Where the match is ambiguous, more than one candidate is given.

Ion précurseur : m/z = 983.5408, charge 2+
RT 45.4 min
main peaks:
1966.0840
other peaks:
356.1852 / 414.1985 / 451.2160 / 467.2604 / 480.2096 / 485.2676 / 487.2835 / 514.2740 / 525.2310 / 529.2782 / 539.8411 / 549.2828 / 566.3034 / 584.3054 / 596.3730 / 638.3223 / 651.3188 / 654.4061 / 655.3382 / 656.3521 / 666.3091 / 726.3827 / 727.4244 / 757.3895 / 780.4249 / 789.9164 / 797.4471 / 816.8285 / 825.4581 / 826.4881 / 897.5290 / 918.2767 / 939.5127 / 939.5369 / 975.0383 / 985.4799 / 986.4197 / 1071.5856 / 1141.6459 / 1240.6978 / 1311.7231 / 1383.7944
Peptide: NLDGLAAAVLMASERPIPK (probable)
Mods: none | Chemical formula: C86H148N24O26S | Monoisotopic mass: 1965.0717 Da | Precursor error: -2.4 ppm | Intensity explained: 62% | Cleavages seen: 7 of 18 | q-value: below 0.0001 | Species: Caulobacter vibrioides | Precursor neutral mass: 1965.067 Da
Annotated peaks: y_7 (826.4881), y_8 (897.5290), y_10 (1141.6459), y_11 (1240.6978), y_12 (1311.7231), y_14^2+ (727.4244), b_6 (584.3054), b_7 (655.3382), b_8 (726.3827), b_9 (825.4581), b_6-H2O (566.3034), b_7-NH3 (638.3223), precursor-NH3^2+ (975.0383), precursor (1966.0840)

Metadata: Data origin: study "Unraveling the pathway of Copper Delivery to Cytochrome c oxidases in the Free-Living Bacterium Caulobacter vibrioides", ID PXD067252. Biological source: Caulobacter vibrioides NA1000. Recorded for this sample: strain: NA1000; material: whole cells. Protein cleavage by trypsin. Instrument for these spectra: timsTOF Pro.